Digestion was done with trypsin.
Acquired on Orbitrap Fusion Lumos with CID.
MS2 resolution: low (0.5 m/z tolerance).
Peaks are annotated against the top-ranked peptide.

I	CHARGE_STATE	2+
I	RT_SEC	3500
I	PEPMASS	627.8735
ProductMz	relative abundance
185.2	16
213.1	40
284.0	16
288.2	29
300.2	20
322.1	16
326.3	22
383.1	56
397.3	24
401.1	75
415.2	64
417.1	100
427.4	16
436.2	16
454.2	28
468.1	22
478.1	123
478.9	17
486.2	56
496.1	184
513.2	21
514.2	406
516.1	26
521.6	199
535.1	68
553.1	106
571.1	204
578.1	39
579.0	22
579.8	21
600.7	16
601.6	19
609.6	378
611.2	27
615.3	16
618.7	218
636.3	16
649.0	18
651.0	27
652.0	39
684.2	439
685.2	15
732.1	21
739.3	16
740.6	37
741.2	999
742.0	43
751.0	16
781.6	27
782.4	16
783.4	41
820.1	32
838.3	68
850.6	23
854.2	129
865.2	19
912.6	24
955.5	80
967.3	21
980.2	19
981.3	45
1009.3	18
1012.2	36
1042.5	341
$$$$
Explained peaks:
288.2 y2+
417.1 y3+
516.1 y4+
684.2 y6+
741.2 y7+
854.2 y8+
955.5 y9+
478.1 y9++
1042.5 y10+
521.6 y10++
213.1 b2+
401.1 b4+
514.2 b5+
571.1 b6+
838.3 b9+
967.3 b10+
383.1 b4-H2O+
496.1 b5-H2O+
553.1 b6-H2O+
486.2 a5+
618.7 prec-H2O++
685.2 y6+ isotope
Plausible peptides: {"IVSTLGPAVEIR": "99%"}
Mods: none
Formula: C56H99N15O17
Theoretical neutral mass: 1253.7343 Da
Error: -1.5 ppm
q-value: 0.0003
Observed mass: 1253.732 Da
Stretches of unproven order: I1-V2, P7-A8, I11-R12